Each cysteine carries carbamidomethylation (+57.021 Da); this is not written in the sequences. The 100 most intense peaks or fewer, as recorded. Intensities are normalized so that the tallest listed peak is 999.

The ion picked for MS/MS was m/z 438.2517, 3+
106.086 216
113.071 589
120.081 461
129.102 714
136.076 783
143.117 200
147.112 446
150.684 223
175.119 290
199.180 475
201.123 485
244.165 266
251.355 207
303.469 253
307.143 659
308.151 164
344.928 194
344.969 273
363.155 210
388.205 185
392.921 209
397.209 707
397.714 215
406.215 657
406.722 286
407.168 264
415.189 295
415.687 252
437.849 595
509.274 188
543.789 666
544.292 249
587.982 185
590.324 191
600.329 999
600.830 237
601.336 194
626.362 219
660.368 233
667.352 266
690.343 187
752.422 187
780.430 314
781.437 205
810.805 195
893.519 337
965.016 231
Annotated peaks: 147.11 y1 +K, 307.14 y2 +C, 590.32 y5 +GLL, 543.79 y9^2+, 600.33 y10^2+ +L, 626.36 b5, 780.43 b7 +PG, 893.52 b8 +L, 129.10 y1-18, 199.18 a2, 544.29 y9^2+ isotope, 600.83 y10^2+ isotope, 601.34 y10^2+ 2nd isotope, 781.44 b7 isotope
Peptide: ILERNPGLLCK (0.99)
Formula: C57H101N17O16S
Calculated monoisotopic mass: 1311.7333 Da
Intensity explained: 37%
Cleavages seen: 8 of 10
Protein match: Alanine racemase (BATR1942_21060, A0ABN3ZN09)
Protein positions: 152-162
Organism: Bacillus atrophaeus
Measured neutral mass: 1311.733 Da

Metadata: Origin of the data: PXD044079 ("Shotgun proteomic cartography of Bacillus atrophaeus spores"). organism=Bacillus atrophaeus ATCC 9372. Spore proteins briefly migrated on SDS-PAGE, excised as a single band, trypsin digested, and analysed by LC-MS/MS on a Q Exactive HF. Experimental condition: strain: ATCC 9372; material: spores; extract: SDS-PAGE single band, trypsin digest. The digesting enzyme was trypsin. MS instrument: Q Exactive HF.